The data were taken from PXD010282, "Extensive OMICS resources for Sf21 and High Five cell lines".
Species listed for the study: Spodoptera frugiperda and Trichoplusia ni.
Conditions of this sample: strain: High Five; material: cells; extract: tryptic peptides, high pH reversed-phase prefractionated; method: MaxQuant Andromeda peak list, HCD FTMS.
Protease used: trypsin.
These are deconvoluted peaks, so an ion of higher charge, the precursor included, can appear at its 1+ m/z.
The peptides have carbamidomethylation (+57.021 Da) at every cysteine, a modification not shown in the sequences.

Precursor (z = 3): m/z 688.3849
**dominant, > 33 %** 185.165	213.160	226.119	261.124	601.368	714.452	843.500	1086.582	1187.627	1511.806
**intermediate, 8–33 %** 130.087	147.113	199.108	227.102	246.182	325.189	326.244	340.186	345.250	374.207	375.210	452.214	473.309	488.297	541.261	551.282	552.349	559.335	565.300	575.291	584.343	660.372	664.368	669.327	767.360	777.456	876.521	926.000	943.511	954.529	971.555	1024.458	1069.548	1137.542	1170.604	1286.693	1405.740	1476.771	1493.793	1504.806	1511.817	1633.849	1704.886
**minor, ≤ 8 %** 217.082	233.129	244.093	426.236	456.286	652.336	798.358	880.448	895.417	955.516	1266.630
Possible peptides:
- LVLPEPQVTDQELQQVVK, confident, 99%
Mods: none
Precursor error: +0.9 ppm
Matched intensity: 73%
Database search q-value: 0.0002
What each peak is: 147.113 (y1), 246.182 (y2), 345.250 (y3), 473.309 (y4), 601.368 (y5), 714.452 (y6), 843.500 (y7), 971.555 (y8), 1086.582 (y9), 1187.627 (y10), 1286.693 (y11), 1511.806 (y13), 926.000 (y16 2+), 213.160 (b2), 326.244 (b3), 777.456 (b7), 876.521 (b8), 130.087 (y1-NH3), 456.286 (y4-NH3), 584.343 (y5-NH3), 954.529 (y8-NH3), 1069.548 (y9-NH3), 1170.604 (y10-NH3), 1493.793 (y13-H2O), 185.165 (a2), 199.108 (int. PE-CO), 217.082 (int. TD), 226.119 (int. PQ), 227.102 (int. PE), 244.093 (int. DQ), 325.189 (int. PQV), 340.186 (int. LPE), 426.236 (int. PQVT), 452.214 (int. PEPQ), 541.261 (int. PQVTD), 551.282 (int. PEPQV), 652.336 (int. PEPQVT)